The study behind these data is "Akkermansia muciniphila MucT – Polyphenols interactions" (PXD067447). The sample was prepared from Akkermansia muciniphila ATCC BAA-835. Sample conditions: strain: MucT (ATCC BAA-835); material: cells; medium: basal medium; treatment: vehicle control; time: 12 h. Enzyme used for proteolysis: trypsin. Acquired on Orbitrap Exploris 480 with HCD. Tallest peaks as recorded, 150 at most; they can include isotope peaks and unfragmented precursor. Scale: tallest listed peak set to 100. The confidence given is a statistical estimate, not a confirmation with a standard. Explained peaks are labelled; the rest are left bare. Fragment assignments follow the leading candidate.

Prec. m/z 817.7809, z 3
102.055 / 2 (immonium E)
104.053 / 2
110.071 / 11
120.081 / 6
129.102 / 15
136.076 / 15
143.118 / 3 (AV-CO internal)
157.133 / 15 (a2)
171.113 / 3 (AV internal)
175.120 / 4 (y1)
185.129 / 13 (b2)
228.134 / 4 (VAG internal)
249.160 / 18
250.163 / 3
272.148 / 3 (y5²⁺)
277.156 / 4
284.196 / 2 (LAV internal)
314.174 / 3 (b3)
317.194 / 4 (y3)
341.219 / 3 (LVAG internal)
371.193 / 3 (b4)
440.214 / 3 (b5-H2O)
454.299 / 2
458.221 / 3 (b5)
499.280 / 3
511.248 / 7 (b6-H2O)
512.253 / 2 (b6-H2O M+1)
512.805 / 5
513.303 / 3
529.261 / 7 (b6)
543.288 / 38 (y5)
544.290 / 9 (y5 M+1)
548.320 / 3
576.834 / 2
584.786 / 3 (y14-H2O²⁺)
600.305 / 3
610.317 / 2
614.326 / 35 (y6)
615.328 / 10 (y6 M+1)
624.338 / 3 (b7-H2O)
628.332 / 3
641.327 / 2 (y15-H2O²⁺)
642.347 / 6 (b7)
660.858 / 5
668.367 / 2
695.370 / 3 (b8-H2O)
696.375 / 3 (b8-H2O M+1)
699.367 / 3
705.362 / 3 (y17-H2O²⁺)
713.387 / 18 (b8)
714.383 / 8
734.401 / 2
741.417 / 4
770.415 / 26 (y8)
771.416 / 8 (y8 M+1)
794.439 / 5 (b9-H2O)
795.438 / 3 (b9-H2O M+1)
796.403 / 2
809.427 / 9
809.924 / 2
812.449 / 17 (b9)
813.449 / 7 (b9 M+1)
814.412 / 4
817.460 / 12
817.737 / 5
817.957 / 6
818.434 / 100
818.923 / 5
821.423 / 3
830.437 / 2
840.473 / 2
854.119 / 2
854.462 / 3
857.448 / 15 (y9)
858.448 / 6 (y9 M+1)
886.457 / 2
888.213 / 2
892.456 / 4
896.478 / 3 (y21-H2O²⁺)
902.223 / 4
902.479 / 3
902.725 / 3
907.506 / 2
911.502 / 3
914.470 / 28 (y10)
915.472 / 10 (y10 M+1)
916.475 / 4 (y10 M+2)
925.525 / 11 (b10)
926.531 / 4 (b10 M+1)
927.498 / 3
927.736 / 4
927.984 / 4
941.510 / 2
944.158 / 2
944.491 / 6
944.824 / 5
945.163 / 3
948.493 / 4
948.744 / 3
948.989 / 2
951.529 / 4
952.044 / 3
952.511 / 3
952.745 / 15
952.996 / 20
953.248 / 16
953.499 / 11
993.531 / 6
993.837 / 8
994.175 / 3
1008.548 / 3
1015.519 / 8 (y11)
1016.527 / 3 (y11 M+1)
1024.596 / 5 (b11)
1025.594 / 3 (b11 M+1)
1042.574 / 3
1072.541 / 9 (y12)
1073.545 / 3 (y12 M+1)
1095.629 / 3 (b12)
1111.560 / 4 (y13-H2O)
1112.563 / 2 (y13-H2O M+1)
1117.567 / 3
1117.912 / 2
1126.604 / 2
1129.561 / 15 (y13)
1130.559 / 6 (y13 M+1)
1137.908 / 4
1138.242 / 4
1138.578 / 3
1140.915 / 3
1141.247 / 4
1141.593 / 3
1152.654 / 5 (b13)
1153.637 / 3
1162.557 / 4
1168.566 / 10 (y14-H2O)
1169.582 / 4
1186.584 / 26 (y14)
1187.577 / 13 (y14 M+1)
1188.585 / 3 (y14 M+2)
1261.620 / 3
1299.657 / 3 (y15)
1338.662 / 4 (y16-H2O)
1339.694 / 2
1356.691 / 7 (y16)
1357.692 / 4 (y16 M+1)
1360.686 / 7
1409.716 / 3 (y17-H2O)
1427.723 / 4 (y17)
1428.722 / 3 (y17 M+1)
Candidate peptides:
- ALEGSALAVLVAGLGGGTGSGVAPEAAR | confident
Mods: none; Chemical formula: C105H179N31O36; Theoretical neutral mass: 2450.3129 Da; Precursor mass error: +3.2 ppm; Matched intensity: 51%; Bonds covered: 23 of 27; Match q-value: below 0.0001; From protein: Tubulin/FtsZ GTPase (Amuc_0152, B2ULV2); Location: 94-121